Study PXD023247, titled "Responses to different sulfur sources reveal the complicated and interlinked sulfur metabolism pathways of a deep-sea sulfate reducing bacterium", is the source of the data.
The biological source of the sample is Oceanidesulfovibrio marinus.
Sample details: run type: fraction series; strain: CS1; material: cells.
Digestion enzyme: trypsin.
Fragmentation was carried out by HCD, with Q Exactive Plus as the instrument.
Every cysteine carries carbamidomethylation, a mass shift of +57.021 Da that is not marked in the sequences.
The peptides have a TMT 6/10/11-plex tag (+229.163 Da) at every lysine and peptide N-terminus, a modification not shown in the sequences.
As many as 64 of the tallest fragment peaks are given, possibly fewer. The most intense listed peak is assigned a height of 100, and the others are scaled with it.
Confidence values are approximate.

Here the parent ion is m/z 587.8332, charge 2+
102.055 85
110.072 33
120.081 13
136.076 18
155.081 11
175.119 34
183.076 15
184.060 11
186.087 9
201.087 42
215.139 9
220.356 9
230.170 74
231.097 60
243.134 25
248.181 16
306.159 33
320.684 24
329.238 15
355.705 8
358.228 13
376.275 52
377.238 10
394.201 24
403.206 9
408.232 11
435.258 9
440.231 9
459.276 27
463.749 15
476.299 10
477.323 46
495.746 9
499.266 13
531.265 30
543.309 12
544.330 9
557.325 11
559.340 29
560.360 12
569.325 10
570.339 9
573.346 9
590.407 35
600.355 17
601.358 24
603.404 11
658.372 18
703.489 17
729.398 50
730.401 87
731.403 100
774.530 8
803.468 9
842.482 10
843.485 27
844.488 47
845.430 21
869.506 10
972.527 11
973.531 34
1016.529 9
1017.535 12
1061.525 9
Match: FILHEMR, probability 0.40
Labelled peaks:
| m/z | ion |
|---|---|
| 102.055 | Imm-E |
| 110.072 | Imm-H |
| 120.081 | Imm-F |
| 175.119 | y(1) |
| 230.170 | tag ion |
| 306.159 | y(2) |
| 377.238 | b(1) |
| 435.258 | b(5)++ |
| 603.404 | b(3) |
| 869.506 | b(5) |